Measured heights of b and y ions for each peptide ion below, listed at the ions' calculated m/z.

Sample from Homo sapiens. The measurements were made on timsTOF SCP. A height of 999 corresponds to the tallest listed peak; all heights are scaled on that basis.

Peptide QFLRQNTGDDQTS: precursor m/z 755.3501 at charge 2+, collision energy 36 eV
276.1343 668 b2
335.1561 823 y3
450.1831 419 y4
545.3195 705 b4
673.3781 411 b5
723.2792 382 y7
787.4210 558 b6
837.3221 441 y8
888.4686 375 b7
945.4901 859 b8
965.3807 999 y9
1060.5171 558 b9
1303.6025 154 b11

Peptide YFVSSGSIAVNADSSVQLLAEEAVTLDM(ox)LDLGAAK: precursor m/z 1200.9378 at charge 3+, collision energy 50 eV
289.1870 956 y3
311.1390 512 b2
346.2085 905 y4
410.2074 410 b3
459.2926 692 y5
497.2395 461 b4
631.8367 752 y12²⁺
728.3250 641 b7
841.4091 239 b8
912.4462 615 b9
949.4659 734 y9
1011.5146 999 b10
1062.5499 333 y10
1163.5977 871 y11
1262.6660 290 y12
1333.7031 530 y13

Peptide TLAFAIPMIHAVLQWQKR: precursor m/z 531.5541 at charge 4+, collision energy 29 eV
583.3331 472 y9²⁺
583.8232 638 b11²⁺
617.3518 533 y4
617.3657 105 b6
639.8751 999 y10²⁺
745.4104 172 y5
753.9218 611 y12²⁺
753.9287 638 b14²⁺
810.4637 444 y13²⁺
845.4590 50 b8
845.9823 466 y14²⁺
858.4944 239 y6
957.5629 439 y7

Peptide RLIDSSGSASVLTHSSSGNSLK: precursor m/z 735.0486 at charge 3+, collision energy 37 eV
347.2289 863 y3
408.7141 617 b8²⁺
458.7278 906 y9²⁺
487.7487 777 b10²⁺
498.3035 931 b4
509.2516 512 y10²⁺
518.2933 265 y5
565.7936 481 y11²⁺
585.3355 635 b5
593.8250 759 b12²⁺
605.3253 617 y6
658.8439 999 y13²⁺
672.3675 395 b6
692.3574 179 y7
694.3624 888 y14²⁺
729.3890 623 b7
779.3893 382 y8
816.4210 493 b8
871.9370 586 b18²⁺
916.4483 314 y9
928.9585 974 b19²⁺
972.4745 801 b20²⁺
974.4902 709 b10
1017.4960 382 y10
1029.0165 808 b21²⁺
1073.5586 579 b11
1130.5801 530 y11
1186.6426 524 b12

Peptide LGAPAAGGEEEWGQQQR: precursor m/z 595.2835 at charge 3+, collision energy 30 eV
401.7014 415 y6²⁺
410.2398 515 b5
431.2361 450 y3
481.2769 470 b6
538.2984 465 b7
559.2947 529 y4
595.3198 365 b8
616.3162 999 y5
724.3624 290 b9
771.8502 674 y14²⁺
802.3954 509 y6
807.3688 575 y15²⁺
853.4050 445 b10
931.4380 255 y7
982.4476 345 b11
1060.4806 380 y8

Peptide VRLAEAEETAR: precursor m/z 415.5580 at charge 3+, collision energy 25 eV
347.2037 448 y3
440.2980 700 b4
476.2463 999 y4
569.3406 838 b5
605.2889 758 y5
640.3777 620 b6

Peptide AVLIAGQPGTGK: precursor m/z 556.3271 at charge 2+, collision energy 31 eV
284.1969 273 b3
397.2809 251 b4
459.2562 198 y5
468.3181 302 b5
587.3148 342 y6
644.3362 138 y7
715.3734 999 y8
828.4574 207 y9
941.5414 280 y10

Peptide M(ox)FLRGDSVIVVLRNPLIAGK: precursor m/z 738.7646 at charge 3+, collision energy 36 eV
275.1714 784 y3
388.2554 818 y4
540.8480 999 y10²⁺
567.8024 818 b10²⁺
598.3923 388 y6
646.9243 347 y12²⁺
739.9745 735 y14²⁺
751.9292 958 b13²⁺
808.9507 941 b14²⁺
914.0191 512 b16²⁺
922.4451 603 b8
970.5612 603 b17²⁺
981.6204 462 y9
1134.5975 446 b10

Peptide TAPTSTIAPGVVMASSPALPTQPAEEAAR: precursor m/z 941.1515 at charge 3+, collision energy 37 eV
371.1925 412 b4
372.1878 711 y7²⁺
535.2673 858 y10²⁺
559.2722 164 b6
575.2784 519 y5
591.8093 632 y11²⁺
627.3279 920 y12²⁺
646.3155 525 y6
672.3563 429 b7
675.8542 632 y13²⁺
719.3702 457 y14²⁺
743.3682 429 y7
743.3934 542 b8
762.8863 999 y15²⁺
798.4048 51 y16²⁺
840.4462 215 b9
863.9250 491 y17²⁺
871.4268 293 y8
897.4677 333 b10
913.4593 886 y18²⁺
996.5360 395 b11
1040.0306 435 y21²⁺
1069.5272 237 y10
1095.6045 293 b12
1182.6113 356 y11
1182.6150 519 y24²⁺

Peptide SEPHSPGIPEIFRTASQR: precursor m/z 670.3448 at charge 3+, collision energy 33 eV
314.1347 460 b3
451.1936 669 b4
489.7776 999 y8²⁺
538.2256 487 b5
736.4044 869 y13²⁺
779.9205 834 y14²⁺
805.3839 96 b8
848.4499 981 y15²⁺

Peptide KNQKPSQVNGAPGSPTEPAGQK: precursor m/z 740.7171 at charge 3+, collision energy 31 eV
414.2165 999 y8²⁺
499.2987 648 b4
500.2827 394 y5
534.7697 684 y11²⁺
576.8096 818 b11²⁺
598.7990 605 y13²⁺
914.4578 515 y9
1024.5535 67 b9
1068.5320 484 y11
1081.5748 400 b10

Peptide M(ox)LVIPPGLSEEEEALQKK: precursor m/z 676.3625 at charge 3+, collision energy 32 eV
261.1267 595 b2
275.2078 999 y2
360.1952 465 b3
473.2792 383 b4
552.2826 547 y9²⁺
777.9041 315 y14²⁺
834.4462 794 y15²⁺
837.4903 185 b8

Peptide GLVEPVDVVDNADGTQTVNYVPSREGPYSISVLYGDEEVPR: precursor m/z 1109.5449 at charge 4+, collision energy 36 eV
272.1717 638 y2
371.2401 509 y3
399.2238 558 b4
482.7222 754 y8²⁺
500.2827 564 y4
595.3450 693 b6
629.3253 429 y5
632.3144 741 y11²⁺
688.8564 956 y12²⁺
710.3719 233 b7
732.3724 619 y13²⁺
744.3522 380 y6
801.3737 999 y7
809.4404 147 b8
890.9412 729 y16²⁺
908.5088 570 b9
964.4371 717 y8
1077.5211 631 y9
1125.5555 705 y20²⁺
1175.0897 74 y21²⁺
1176.5895 306 y10
1263.6272 380 b24²⁺